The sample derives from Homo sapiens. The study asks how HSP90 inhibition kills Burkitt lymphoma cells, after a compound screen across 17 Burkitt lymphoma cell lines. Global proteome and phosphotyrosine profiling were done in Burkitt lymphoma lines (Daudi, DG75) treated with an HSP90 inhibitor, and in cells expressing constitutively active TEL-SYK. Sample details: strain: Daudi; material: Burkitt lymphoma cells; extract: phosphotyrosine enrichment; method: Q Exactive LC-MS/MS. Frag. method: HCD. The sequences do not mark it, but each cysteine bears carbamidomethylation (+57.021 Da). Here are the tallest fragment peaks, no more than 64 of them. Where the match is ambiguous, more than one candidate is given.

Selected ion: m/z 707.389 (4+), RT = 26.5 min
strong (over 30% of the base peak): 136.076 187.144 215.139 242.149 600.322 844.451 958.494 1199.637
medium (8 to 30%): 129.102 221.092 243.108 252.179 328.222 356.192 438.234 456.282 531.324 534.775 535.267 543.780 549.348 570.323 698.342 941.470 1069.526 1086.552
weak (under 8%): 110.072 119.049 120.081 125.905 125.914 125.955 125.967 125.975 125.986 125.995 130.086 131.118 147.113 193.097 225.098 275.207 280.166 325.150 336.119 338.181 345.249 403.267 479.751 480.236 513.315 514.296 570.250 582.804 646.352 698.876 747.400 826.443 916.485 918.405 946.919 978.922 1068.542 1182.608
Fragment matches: 110.072 -> imm H, 129.102 -> y1-H2O, 130.086 -> y1-NH3, 147.113 -> y1, 187.144 -> int. TI-CO, 215.139 -> int. TI, 242.149 -> int. QL, 243.108 -> int. QN, 275.207 -> y2, 328.222 -> int. TII, 356.192 -> int. IQN, 403.267 -> y3, 456.282 -> int. TIIQ, 479.751 -> y8++, 513.315 -> y4-H2O, 514.296 -> y4-NH3, 531.324 -> y4, 534.775 -> y9-H2O++, 535.267 -> y9-NH3++, 543.780 -> y9++, 570.250 -> int. PTDQQ, 600.322 -> y10++, 646.352 -> y5, 698.342 -> int. PTDQQK, 698.876 -> b12-NH3++, 747.400 -> y6, 826.443 -> y7-H2O, 844.451 -> y7, 941.470 -> y8-NH3, 958.494 -> y8, 1068.542 -> y9-H2O, 1069.526 -> y9-NH3, 1086.552 -> y9, 1182.608 -> y10-NH3, 1199.637 -> y10
Assignment: HQLKQHVIDGEKTIIQNPTDQQKK, probability 90%
Mods: none; Molecular formula: C122H204N38O39; Theoretical neutral mass: 2825.5148 Da; Matched intensity: 76%; Protein: Proliferation-associated protein 2G4 (PA2G4, Q9UQ80); Residues: 188-211; Taxon: Homo sapiens; Measured neutral mass: 2825.527 Da